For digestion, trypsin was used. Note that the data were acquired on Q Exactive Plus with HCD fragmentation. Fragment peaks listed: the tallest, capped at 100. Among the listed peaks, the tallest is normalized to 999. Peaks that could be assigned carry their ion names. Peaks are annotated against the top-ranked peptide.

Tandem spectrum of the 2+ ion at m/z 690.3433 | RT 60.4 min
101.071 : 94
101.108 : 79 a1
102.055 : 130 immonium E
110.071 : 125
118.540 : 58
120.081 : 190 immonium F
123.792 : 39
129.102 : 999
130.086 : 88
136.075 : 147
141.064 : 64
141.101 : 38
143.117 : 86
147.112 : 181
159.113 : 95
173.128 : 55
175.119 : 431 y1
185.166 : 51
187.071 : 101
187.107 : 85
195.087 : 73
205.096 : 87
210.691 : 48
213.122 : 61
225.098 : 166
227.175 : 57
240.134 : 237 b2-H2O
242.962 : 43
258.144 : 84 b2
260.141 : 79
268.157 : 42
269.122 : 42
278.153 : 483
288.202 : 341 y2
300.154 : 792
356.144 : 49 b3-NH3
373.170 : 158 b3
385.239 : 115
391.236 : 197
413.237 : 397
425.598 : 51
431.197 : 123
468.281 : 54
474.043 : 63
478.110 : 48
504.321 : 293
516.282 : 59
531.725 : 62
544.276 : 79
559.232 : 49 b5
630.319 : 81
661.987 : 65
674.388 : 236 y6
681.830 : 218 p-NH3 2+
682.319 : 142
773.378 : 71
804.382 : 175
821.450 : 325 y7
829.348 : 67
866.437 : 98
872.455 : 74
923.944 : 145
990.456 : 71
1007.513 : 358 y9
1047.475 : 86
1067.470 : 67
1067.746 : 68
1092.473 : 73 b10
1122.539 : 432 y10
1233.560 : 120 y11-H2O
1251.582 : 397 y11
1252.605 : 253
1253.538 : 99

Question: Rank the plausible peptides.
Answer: KEN(+0.98)GEFGSLELR (99%)

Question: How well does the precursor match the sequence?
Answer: Calculated m/z: 690.3437; error: -0.6 ppm.